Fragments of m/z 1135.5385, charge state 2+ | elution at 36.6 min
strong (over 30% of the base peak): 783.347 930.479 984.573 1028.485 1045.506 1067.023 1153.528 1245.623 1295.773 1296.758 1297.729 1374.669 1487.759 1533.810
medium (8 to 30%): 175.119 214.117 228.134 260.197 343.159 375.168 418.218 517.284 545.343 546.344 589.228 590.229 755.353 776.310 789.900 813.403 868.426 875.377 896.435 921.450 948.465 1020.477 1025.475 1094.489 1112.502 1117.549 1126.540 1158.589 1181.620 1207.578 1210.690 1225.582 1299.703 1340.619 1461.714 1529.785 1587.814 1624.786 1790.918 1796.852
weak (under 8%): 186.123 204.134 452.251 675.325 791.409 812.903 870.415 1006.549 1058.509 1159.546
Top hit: TIC(+57.02)VGDHIESIN(+0.98)GENIVGWR 0.90
Mods: carbamidomethylation on C3 and deamidation on N12 | Formula: C97H152N28O33S | Share of listed intensity explained: 45% | Bonds covered: 14 of 19 | Taxon: Homo sapiens | Neutral mass: 2269.062 Da
Fragment annotation: y1+ at 175.119, y3+ at 418.218, y4+ at 517.284, y8+ at 930.479, y9+ at 1045.506, y10+ at 1158.589, y11+ at 1245.623, y12+ at 1374.669, y13+ at 1487.759, y14+ at 1624.786, y14++ at 812.903, y15++ at 870.415, y16+ at 1796.852, y17++ at 948.465, y18++ at 1028.485, b3+ at 375.168, b7+ at 783.347, b8+ at 896.435, b9+ at 1025.475, b10+ at 1112.502, b11+ at 1225.582, b12+ at 1340.619, b10-H2O+ at 1094.489, b11-H2O+ at 1207.578, a7+ at 755.353, precursor-H2O++ at 1126.540, NI internal at 228.134

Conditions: Taxonomy: Homo sapiens. Experimental condition: run type: fraction series; strain: Hep3B; material: cells; health: hepatocellular carcinoma; method: Q Exactive, data-dependent LC-MS/MS; fraction: fraction 6. Ions fragmented via HCD.